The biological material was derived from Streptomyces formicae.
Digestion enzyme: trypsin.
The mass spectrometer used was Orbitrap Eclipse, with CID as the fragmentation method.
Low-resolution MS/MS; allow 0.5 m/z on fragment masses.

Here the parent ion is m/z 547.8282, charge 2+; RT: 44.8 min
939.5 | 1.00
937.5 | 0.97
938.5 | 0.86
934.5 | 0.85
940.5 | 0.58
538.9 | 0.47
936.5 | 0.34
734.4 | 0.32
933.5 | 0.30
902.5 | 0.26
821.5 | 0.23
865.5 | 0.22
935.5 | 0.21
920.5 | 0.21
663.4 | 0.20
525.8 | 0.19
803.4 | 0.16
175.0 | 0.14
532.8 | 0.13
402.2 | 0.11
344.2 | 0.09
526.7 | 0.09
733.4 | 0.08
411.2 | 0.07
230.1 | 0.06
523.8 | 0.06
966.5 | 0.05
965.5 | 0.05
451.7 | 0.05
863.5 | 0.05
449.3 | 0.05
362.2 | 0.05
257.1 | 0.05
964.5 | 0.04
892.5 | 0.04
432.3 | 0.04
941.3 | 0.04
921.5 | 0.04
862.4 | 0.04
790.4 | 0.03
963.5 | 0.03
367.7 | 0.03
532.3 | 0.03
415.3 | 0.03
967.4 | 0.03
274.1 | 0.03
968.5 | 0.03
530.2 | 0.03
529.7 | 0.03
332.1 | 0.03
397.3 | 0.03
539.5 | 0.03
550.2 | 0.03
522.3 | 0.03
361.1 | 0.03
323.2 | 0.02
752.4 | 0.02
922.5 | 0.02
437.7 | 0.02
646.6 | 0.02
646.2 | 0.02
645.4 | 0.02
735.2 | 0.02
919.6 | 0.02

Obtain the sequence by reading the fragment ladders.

Taking the precursor at m/z 547.8282 with its charge of 2+, we get a neutral mass of 1093.642 Da.

With water plus a proton (19.018) as the starting point, the y ladder from the C-terminus reads:
y1 175.0: +156.0 = R
y2 274.1: +99.1 = V
y3 361.1: +87.0 = S
y4 432.3: +71.2 = A
y ion 733.4: +301.1 = a gap that may be D + W (this step gives no order)
MH+ exceeds the last y ion by 361.2, corresponding to G with the terminal +304.21

b series from the N-terminal end, starting value H+ (1.007):
b1 362.2: +361.2 = G with the terminal +304.21
b2 449.3: +87.1 = S
b4 663.4: +214.1 = a gap that may be D + V, or L/I + T (this step gives no order)
b5 734.4: +71.0 = A
b6 821.5: +87.1 = S
b7 920.5: +99.0 = V
Delta mass, final b ion to full peptide (MH+ minus water): 156.1 = R

The steps fix [+304.2071]-GS[214.1]ASVR, where a mass stands for residues that they leave open.

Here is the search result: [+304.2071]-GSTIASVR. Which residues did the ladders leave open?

214.1 = TI (calculated 214.132)
The peptide's calculated mass is 1093.642 Da.

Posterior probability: 99%
Peaks accounted for:
175.0 y1 +R
274.1 y2 +V
361.1 y3 +S
432.3 y4 +A
733.4 y7 +STI
362.2 b1 +[+304.2071]-G
449.3 b2 +S
663.4 b4 +TI
734.4 b5 +A
821.5 b6 +S
920.5 b7 +V
257.1 y2-17
344.2 y3-17
415.3 y4-17
532.3 b3-18
645.4 b4-18
803.4 b6-18
902.5 b7-18
522.3 a3
892.5 a7
538.9 prec-18^2
921.5 b7 iso1